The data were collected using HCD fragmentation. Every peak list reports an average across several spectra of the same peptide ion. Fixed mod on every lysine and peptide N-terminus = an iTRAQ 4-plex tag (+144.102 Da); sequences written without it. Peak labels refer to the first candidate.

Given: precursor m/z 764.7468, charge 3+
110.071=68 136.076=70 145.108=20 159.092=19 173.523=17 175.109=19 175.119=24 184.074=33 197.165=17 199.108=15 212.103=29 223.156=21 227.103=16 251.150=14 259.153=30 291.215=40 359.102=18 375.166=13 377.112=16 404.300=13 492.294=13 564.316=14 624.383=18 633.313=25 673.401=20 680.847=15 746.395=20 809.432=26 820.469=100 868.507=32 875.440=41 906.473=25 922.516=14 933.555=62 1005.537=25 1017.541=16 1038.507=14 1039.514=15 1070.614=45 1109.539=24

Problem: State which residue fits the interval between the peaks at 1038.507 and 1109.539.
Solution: The difference is 71.032, which corresponds to alanine (A), residue mass 71.037.

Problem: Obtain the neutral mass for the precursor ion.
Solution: The calculation (m/z − 1.00728) × 3 returns 2291.219 Da.

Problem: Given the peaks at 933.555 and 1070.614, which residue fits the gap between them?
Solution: Delta = 137.059; match: histidine (H) (residue mass 137.059).

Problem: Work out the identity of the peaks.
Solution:
m/z 175.119: y1
m/z 673.401: y6
m/z 820.469: y7
m/z 933.555: y8
m/z 1070.614: y9
m/z 1017.541: y17++
m/z 259.153: b1
m/z 633.313: b4
m/z 746.395: b5
m/z 875.440: b6
m/z 1038.507: b7
m/z 1109.539: b8
m/z 212.103: int PN
m/z 223.156: int LH-CO
m/z 251.150: int LH
m/z 375.166: int PNY
m/z 110.071: imm. H
m/z 136.076: imm. Y
m/z 145.108: intact tag
m/z 1039.514: b7 isotope

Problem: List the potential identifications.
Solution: NPNYIEYALHIFLTNGIR (99%)

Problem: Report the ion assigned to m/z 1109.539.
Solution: m/z 1109.539 is identified as b8, representing the first 8 residues (NPNYIEYA), charge 1+.

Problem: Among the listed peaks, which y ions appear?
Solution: y1, y6, y7, y8, y9 and y17.